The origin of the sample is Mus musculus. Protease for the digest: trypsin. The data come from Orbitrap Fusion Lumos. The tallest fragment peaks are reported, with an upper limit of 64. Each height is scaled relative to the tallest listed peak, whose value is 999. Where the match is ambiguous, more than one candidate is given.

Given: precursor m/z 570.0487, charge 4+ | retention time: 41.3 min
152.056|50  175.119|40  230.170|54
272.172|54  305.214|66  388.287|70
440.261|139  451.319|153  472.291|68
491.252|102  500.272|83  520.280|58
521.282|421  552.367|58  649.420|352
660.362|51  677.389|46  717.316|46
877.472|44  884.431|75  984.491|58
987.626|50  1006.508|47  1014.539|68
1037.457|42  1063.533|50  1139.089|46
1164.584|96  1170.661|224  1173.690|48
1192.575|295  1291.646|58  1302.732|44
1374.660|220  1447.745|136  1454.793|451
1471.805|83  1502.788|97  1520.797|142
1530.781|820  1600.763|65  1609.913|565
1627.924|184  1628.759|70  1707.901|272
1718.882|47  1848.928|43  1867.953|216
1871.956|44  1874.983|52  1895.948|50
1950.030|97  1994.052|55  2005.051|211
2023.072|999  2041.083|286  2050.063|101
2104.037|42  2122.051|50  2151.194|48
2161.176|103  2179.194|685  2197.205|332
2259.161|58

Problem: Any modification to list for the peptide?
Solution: Yes, the peptide carries a TMTpro tag on the N-terminus, phosphorylation on T11 and a TMTpro tag on K14.

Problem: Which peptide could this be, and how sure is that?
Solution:
1. [TMTpro]-RSEAEEGEVRT[Phospho]PTK[TMTpro] [firm]

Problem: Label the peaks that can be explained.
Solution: 451.319 is y1, 552.367 is y2, 649.420 is y3, 677.389 is b3, 877.472 is b5, 1006.508 is b6, 1063.533 is b7, 1192.575 is b8, 1291.646 is b9, 1447.745 is b10, 1628.759 is b11, 987.626 is y6-H3PO4, 1173.690 is y8-H3PO4, 1302.732 is y9-H3PO4, 1718.882 is y13-H3PO4, 660.362 is b3-NH3, 1530.781 is b11-H3PO4, 1164.584 is a8, 1600.763 is a11, 1139.089 is prec++, 305.214 is intact tag

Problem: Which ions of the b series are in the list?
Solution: b3, b5, b6, b7, b8, b9, b10 and b11.

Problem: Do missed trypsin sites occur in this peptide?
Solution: The enzyme failed to cut after R1 and R10, giving a count of 2.